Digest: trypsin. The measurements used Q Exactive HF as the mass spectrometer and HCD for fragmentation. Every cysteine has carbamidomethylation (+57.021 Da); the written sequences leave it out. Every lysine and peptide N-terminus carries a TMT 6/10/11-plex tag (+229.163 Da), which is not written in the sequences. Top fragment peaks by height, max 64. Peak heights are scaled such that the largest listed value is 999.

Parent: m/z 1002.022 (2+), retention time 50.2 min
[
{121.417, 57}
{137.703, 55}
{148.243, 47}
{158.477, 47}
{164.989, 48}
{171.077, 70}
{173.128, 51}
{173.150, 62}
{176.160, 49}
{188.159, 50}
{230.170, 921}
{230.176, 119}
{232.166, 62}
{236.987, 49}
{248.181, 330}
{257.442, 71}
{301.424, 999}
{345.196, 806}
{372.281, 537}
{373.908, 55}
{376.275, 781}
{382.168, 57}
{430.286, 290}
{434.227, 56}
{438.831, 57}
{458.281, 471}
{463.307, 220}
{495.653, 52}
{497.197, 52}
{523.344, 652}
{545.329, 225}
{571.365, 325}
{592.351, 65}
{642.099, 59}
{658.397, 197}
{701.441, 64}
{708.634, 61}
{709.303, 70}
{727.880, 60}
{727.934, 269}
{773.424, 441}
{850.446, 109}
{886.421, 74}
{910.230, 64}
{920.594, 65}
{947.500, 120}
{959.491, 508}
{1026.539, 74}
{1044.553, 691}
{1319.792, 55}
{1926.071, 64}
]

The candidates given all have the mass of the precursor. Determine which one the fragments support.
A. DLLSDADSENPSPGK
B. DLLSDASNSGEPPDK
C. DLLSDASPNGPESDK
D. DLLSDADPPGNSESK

DLLSDADPPGNSESK, labeled D. Matched b and y ions by option: 8 for A, 6 for B, 6 for C and 12 for D.

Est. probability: 0.99
Fragment annotation: 376.275 [y(1)], 463.307 [y(2)], 592.351 [y(3)], 850.446 [y(6)], 947.500 [y(7)], 1044.553 [y(8)], 345.196 [b(1)], 458.281 [b(2)], 571.365 [b(3)], 658.397 [b(4)], 773.424 [b(5)], 959.491 [b(7)], 1026.539 [y(8)-H2O], 430.286 [a(2)], 230.170 [tag ion]